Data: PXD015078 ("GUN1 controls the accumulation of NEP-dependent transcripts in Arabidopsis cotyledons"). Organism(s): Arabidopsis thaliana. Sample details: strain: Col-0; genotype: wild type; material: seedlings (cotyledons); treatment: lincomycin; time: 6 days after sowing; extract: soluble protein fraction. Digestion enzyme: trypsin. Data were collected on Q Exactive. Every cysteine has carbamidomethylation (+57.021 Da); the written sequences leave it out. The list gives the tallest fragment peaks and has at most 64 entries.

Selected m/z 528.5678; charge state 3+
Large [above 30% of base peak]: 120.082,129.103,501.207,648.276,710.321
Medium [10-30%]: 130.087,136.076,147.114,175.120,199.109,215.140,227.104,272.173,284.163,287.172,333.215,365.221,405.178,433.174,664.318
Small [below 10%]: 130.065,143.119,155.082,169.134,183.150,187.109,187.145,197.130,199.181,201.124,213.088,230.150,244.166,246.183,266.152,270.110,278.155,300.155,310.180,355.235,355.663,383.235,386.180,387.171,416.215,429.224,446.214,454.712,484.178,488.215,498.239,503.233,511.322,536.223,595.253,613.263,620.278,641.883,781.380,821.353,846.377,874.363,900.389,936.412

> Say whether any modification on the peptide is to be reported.
Yes, it carries formylation on S9.

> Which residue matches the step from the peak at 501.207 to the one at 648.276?
The match is phenylalanine (F): gap 147.069, residue mass 147.068.

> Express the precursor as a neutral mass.
1582.682 Da, calculated as (m/z − 1.00728) × 3.

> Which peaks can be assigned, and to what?
501.21 = b4; 648.28 = b5; 120.08 = immonium F; 710.32 = y6; 129.10 = y1-H2O; 147.11 = y1; 227.10 = int. PE; 136.08 = immonium Y; 130.09 = y1-NH3; 199.11 = int. PE-CO; 433.17 = int. PS(+27.99)GY; 355.66 = y6++; 595.25 = y5-H2O; 386.18 = b3; 278.16 = y2; 613.26 = y5; 620.28 = a5; 484.18 = b4-NH3; 846.38 = a7; 874.36 = b7; 498.24 = y4; 821.35 = y7-H2O; 936.41 = y8; 270.11 = int. PS(+27.99)G; 213.09 = int. PS(+27.99)

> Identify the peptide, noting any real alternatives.
RNDDFPEPS(+27.99)GYMK
Assignment confidence: very likely
Runners-up: none close

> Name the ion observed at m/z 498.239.
m/z 498.239 represents y4, namely the last 4 residues (GYMK), charge 1+.